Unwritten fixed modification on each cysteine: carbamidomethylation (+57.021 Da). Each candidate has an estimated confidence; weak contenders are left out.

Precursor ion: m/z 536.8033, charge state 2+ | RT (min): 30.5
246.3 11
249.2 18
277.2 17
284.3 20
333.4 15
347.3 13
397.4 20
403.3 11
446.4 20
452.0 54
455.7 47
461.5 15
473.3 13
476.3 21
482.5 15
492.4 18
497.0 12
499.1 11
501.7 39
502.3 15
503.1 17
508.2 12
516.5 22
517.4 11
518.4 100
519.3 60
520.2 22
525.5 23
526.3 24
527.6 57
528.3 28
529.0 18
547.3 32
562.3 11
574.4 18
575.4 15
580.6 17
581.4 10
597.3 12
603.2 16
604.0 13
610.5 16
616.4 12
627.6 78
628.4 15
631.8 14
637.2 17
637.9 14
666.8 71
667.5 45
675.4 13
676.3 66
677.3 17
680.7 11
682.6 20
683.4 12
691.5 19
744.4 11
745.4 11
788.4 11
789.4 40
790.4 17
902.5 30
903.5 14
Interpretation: AVLLEAETAR (99%)
Modified residues: none | Theoretical neutral mass: 1071.5924 Da | Error: -0.4 ppm | Intensity explained: 31% | Bonds covered: 7 of 9 | Protein: PX domain-containing protein (CHLRE_11g467681v5, A0A2K3D7N4) | Order taken from the database: T8-R10
Ion assignments:
m/z 347.3: y(3)
m/z 476.3: y(4)
m/z 547.3: y(5)
m/z 676.3: y(6)
m/z 789.4: y(7)
m/z 902.5: y(8)
m/z 452.0: y(8)++
m/z 501.7: y(9)++
m/z 284.3: b(3)
m/z 397.4: b(4)
m/z 526.3: b(5)
m/z 597.3: b(6)
m/z 527.6: prec-H2O++
m/z 677.3: y(6) isotope
m/z 790.4: y(7) isotope
m/z 903.5: y(8) isotope

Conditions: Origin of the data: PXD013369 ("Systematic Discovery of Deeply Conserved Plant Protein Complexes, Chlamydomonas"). The sample was obtained from Chlamydomonas reinhardtii. Native lysis (liquid N2 grinding, freeze-thaw, NP40 buffer, sonication) or CelLytic PN nuclear extraction; SEC (BioSep-SEC-s4000) or mixed-bed ion exchange (PolyWAX-PolyWAX-PolyCAT); trypsin digestion (SP3 or in solution); C18 desalting; 75 min topspeed CID LC-MS/MS on Orbitrap Fusion or Fusion Lumos. Protein digestion was performed with trypsin. Fragmented using CID. Fragment tolerance: 0.5 m/z.